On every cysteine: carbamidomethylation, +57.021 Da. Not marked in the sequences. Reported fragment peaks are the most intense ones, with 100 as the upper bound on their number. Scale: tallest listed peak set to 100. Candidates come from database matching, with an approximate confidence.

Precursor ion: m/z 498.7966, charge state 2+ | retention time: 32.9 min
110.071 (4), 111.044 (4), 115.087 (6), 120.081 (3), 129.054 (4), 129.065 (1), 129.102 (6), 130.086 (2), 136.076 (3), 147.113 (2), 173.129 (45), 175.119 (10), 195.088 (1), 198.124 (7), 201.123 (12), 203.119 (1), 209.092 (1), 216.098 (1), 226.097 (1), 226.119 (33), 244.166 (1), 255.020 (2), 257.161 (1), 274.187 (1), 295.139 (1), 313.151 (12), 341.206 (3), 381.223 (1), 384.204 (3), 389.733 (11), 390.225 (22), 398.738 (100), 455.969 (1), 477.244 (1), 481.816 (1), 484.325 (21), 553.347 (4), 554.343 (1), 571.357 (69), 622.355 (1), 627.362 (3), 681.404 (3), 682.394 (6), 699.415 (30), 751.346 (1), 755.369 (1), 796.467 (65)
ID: SLPQSPIVR
Confidence in the match: 99%
Also possible: n/a
Molecular formula: C44H77N13O13
Monoisotopic mass: 995.5764 Da
Precursor error: +2.3 ppm
Organism: Homo sapiens
Observed mass: 995.579 Da
Ion assignments: [(398.738, "y7++"), (571.357, "y5"), (796.467, "y7"), (173.129, "a2"), (226.119, "internal PQ"), (699.415, "y6"), (390.225, "y7-NH3++"), (484.325, "y4"), (313.151, "internal PQS"), (201.123, "b2"), (389.733, "y7-H2O++"), (175.119, "y1"), (198.124, "internal PQ-CO"), (682.394, "y6-NH3"), (553.347, "y5-H2O"), (681.404, "y6-H2O"), (341.206, "y6-H2O++"), (216.098, "internal QS"), (622.355, "internal PQSPIV"), (274.187, "y2"), (257.161, "y2-NH3"), (295.139, "internal PQS-H2O")]

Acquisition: Source species: Homo sapiens. Ion dissociation was performed by HCD.